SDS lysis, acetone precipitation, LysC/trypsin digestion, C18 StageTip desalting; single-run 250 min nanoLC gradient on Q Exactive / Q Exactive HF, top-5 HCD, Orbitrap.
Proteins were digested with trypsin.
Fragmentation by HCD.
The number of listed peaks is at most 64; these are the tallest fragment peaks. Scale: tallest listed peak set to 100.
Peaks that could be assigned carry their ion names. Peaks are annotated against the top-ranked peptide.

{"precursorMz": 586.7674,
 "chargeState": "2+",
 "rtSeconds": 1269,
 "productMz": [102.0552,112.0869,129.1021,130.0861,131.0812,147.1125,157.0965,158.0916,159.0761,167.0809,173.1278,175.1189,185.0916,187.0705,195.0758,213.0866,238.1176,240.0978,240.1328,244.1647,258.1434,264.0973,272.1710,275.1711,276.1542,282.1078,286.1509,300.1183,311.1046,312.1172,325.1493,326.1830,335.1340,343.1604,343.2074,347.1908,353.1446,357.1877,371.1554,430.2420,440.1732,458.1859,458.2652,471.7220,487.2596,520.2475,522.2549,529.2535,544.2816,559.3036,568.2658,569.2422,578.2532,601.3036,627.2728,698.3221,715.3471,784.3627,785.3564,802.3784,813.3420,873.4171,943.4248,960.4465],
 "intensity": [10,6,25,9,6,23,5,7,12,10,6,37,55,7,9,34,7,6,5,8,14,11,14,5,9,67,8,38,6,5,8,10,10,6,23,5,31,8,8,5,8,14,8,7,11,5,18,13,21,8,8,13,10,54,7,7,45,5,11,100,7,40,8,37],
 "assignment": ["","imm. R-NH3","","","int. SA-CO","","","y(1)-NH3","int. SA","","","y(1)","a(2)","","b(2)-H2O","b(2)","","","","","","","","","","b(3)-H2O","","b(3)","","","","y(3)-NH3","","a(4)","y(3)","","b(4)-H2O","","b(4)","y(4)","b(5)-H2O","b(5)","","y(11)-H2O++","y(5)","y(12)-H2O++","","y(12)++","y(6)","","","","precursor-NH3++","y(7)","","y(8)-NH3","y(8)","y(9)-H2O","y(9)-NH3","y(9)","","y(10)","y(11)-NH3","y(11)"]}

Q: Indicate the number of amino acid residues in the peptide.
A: 13 residues.

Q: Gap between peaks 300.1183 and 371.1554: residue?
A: Gap 71.0371: alanine (A), residue mass 71.0371.

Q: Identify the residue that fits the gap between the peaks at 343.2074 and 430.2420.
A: Here the gap is 87.0346, a match for serine (S) with its residue mass of 87.0320.

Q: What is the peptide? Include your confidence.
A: DPSASNGGGSPAR 99%